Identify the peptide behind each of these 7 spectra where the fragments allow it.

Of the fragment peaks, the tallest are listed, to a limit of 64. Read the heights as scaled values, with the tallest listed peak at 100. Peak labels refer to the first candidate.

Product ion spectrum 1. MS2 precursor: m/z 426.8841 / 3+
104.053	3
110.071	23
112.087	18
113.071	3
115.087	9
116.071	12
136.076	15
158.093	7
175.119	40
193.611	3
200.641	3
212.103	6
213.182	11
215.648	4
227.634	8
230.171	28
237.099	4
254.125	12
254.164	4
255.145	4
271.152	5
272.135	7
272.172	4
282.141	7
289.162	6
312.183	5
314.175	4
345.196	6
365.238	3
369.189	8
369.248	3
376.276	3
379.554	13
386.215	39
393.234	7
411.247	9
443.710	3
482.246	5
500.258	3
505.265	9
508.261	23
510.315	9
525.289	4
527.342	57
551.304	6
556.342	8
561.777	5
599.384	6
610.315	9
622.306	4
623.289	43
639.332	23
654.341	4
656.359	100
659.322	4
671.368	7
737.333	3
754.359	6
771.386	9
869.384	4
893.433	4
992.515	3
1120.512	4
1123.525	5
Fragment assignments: 175.119 [y1 +R]; 289.162 [y2 +N]; 386.215 [y3 +P]; 193.611 [y3++]; 656.359 [y5 +NR]; 771.386 [y6 +D]; 443.710 [y7++ +D]; 393.234 [b1 +[TMT6plex]-Y]; 508.261 [b2 +D]; 623.289 [b3 +D]; 737.333 [b4 +N]; 893.433 [b5 +R]; 158.093 [y1-NH3]; 271.152 [y2-H2O]; 272.135 [y2-NH3]; 369.189 [y3-NH3]; 525.289 [y4-NH3]; 639.332 [y5-NH3]; 754.359 [y6-NH3]; 869.384 [y7-NH3]; 365.238 [a1]; 212.103 [internal-PN]; 254.164 [internal-RP]; 482.246 [internal-NRPN]; 112.087 [imm(R-NH3)]; 136.076 [imm(Y)]; 230.171 [whole tag]
Best match: [TMT6plex]-YDDNRPNR (prob. 99%)
Cleavages seen: 7 of 7

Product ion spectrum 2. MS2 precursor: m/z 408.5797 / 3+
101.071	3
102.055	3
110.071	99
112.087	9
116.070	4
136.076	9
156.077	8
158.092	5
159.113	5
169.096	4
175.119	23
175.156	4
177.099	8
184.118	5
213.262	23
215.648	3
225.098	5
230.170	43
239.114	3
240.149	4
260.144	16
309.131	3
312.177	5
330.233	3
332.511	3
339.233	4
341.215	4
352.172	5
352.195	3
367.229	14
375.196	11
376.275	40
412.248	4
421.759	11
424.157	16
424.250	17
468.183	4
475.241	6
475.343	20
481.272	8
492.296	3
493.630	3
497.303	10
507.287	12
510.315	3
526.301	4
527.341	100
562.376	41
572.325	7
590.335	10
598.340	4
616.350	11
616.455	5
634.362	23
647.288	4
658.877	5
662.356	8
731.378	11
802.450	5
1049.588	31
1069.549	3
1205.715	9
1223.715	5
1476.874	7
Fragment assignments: 376.275 [y1 +K[TMT6plex]]; 475.343 [y2 +V]; 562.376 [y3 +S]; 367.229 [b1 +[TMT6plex]-H]; 184.118 [b1++]; 424.250 [b2 +G]; 662.356 [b4 +TH]; 375.196 [b5++ +S]; 341.215 [y4-H2O++]; 507.287 [b3-H2O]; 731.378 [b5-H2O]; 339.233 [a1]; 497.303 [a3]; 634.362 [a4]; 110.071 [imm(H)]; 230.170 [whole tag]
Best match: [TMT6plex]-HGTHSVK[TMT6plex] (prob. 95%)
Cleavages seen: 5 of 6

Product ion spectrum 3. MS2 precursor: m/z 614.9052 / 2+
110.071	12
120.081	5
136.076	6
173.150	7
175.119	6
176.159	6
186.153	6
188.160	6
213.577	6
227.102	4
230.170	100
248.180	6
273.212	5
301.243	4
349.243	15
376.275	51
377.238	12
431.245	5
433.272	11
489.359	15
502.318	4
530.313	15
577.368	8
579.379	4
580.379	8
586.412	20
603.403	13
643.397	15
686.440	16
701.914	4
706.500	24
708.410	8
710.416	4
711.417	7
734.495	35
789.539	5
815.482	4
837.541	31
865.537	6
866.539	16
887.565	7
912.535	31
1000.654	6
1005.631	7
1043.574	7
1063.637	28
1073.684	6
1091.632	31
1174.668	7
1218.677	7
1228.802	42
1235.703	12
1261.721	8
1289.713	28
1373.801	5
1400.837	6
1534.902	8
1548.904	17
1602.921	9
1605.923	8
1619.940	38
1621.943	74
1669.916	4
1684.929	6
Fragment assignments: 376.275 [y1 +K[TMT6plex]]; 489.359 [y2 +I]; 586.412 [y3 +P]; 431.245 [b3 +[TMT6plex]-GGS]; 530.313 [b4 +V]; 643.397 [b5 +I]; 502.318 [a4]; 1228.802 [precursor]; 230.170 [whole tag]
Best match: [TMT6plex]-GGSVIPIK[TMT6plex] (prob. 90%)
Cleavages seen: 5 of 7

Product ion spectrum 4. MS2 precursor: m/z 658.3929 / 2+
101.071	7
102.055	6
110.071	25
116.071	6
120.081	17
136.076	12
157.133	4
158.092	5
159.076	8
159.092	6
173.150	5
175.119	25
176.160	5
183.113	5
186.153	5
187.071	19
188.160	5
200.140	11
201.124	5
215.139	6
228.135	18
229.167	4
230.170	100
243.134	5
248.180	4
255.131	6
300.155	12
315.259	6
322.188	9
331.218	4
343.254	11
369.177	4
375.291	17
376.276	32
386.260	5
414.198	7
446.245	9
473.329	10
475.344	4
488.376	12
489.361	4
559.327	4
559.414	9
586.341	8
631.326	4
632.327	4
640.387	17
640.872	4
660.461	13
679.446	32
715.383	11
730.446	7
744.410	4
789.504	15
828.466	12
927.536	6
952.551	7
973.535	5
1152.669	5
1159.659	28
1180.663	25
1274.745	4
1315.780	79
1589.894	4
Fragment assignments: 175.119 [y1 +R]; 730.446 [y6]; 973.535 [y8 +QD]; 343.254 [b1 +[TMT6plex]-L]; 586.341 [b3 +QD]; 715.383 [b4 +E]; 828.466 [b5 +L]; 927.536 [b6 +V]; 158.092 [y1-NH3]; 315.259 [a1]; 1315.780 [precursor]; 101.071 [imm(Q)]; 102.055 [imm(E)]; 230.170 [whole tag]
Best match: [TMT6plex]-LQDELVTLR (prob. 90%)
Cleavages seen: 6 of 8

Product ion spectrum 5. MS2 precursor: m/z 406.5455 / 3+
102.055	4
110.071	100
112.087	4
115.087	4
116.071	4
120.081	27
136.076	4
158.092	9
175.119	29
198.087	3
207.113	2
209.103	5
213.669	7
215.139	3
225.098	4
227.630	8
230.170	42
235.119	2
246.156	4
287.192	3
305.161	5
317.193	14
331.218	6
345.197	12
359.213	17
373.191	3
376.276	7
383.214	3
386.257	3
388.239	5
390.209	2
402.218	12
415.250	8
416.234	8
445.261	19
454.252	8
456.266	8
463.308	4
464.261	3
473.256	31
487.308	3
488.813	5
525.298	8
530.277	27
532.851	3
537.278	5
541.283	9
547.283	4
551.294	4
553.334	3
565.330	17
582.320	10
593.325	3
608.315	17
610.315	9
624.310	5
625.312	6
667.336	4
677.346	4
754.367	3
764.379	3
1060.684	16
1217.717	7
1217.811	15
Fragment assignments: 175.119 [y1 +R]; 464.261 [y4 +AAF]; 551.294 [y5 +S]; 608.315 [y6 +G]; 373.191 [y7++ +H]; 345.197 [b1 +[TMT6plex]-D]; 402.218 [b2 +G]; 473.256 [b3 +A]; 610.315 [b4 +H]; 667.336 [b5 +G]; 754.367 [b6 +S]; 158.092 [y1-NH3]; 305.161 [y2-NH3]; 445.261 [a3]; 582.320 [a4]; 209.103 [internal-AH]; 110.071 [imm(H)]; 112.087 [imm(R-NH3)]; 120.081 [imm(F)]; 230.170 [whole tag]
Best match: [TMT6plex]-DGAHGSAAFR (prob. 99%)
Cleavages seen: 7 of 9

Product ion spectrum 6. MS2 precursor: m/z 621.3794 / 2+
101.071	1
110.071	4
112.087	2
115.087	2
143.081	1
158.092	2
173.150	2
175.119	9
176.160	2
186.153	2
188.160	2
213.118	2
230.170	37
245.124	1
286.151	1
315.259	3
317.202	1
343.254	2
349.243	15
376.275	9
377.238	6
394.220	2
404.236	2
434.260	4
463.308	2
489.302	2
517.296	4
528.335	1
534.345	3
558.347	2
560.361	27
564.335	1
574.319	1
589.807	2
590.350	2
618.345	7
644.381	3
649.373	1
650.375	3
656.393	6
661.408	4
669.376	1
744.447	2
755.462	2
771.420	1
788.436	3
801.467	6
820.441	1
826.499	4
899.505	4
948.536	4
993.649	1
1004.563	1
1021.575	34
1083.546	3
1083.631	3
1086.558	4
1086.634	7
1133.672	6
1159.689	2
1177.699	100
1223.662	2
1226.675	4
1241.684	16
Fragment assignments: 175.119 [y1 +R]; 899.505 [y8]; 343.254 [b1 +[TMT6plex]-I]; 528.335 [b3 +AN]; 656.393 [b4 +Q]; 755.462 [b5 +V]; 826.499 [b6 +A]; 158.092 [y1-NH3]; 286.151 [y2-NH3]; 315.259 [a1]; 101.071 [imm(Q)]; 112.087 [imm(R-NH3)]; 230.170 [whole tag]
Best match: [TMT6plex]-IANQVAIQR (prob. 90%)
Cleavages seen: 6 of 8

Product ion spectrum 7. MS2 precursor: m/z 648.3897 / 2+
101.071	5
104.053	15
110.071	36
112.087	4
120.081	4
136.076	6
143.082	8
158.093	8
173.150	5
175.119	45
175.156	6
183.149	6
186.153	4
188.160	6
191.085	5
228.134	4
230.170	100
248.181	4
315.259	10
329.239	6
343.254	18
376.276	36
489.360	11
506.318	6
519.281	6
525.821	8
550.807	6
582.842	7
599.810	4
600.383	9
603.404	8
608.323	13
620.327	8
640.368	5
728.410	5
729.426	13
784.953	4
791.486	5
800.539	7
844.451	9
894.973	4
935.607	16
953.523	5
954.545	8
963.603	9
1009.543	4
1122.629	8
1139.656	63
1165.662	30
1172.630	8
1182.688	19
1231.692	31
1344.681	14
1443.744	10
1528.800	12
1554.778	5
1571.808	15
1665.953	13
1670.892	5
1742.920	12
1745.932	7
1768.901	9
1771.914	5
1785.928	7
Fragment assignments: 376.276 [y1 +K[TMT6plex]]; 953.523 [y6]; 343.254 [b1 +[TMT6plex]-I]; 315.259 [a1]; 101.071 [imm(Q)]; 120.081 [imm(F)]; 230.170 [whole tag]
Best match: [TMT6plex]-ISQSFQK[TMT6plex] (prob. 70%)

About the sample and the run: Species: Homo sapiens. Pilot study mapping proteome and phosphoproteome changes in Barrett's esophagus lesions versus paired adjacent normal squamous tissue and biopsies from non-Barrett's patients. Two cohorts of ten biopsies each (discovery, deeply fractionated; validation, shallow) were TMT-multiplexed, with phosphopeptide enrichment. The proteins had been digested by trypsin. The measurements were made on Q Exactive HF-X. Where isotope peaks gave a fragment's charge, it was converted to its singly charged m/z.